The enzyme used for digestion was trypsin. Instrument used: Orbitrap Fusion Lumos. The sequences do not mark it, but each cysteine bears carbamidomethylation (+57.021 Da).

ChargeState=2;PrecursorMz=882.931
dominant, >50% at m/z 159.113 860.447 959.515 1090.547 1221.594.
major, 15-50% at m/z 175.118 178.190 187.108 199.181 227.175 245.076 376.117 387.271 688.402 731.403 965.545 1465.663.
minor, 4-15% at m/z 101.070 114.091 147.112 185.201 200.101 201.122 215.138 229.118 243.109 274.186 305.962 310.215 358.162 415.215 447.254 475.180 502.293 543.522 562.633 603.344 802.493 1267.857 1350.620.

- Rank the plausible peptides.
  SVLDEMMVEQTDLVR
Est. probability: 99%

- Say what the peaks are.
  175.118 y(1)
274.186 y(2)
387.271 y(3)
502.293 y(4)
603.344 y(5)
731.403 y(6)
860.447 y(7)
959.515 y(8)
1090.547 y(9)
1221.594 y(10)
1350.620 y(11)
1465.663 y(12)
187.108 b(2)
415.215 b(4)
159.113 a(2)
201.122 LD-CO internal
229.118 LD internal
245.076 DE internal
358.162 LDE internal
376.117 DEM internal
101.070 immonium Q

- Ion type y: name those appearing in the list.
  y1, y2, y3, y4, y5, y6, y7, y8, y9, y10, y11 and y12.

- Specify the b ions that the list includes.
  b2 and b4.